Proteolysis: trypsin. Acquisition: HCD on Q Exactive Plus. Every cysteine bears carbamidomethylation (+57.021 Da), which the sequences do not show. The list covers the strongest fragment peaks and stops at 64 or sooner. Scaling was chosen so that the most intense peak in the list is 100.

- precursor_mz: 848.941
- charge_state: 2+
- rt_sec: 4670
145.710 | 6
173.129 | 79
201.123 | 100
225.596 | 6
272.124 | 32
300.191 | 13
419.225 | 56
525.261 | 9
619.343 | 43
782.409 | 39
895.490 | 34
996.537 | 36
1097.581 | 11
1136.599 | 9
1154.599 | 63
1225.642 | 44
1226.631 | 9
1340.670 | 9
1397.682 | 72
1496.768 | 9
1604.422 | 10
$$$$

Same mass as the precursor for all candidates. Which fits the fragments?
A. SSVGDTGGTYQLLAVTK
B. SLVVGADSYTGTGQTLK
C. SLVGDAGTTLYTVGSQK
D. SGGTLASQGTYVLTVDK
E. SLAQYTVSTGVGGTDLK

Final answer: C, SLVGDAGTTLYTVGSQK. Matched b and y fragment ions: 0 for A, 4 for B, 13 for C, 0 for D and 2 for E.

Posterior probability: 0.99
Annotated peaks: a2 173.129, b2 201.123, internal-VGD 272.124, b3 300.191, y4 419.225, b6-H2O 525.261, y6 619.343, y7 782.409, y8 895.490, y9 996.537, y10 1097.581, y11-H2O 1136.599, y11 1154.599, y12 1225.642, y13 1340.670, y14 1397.682, y15 1496.768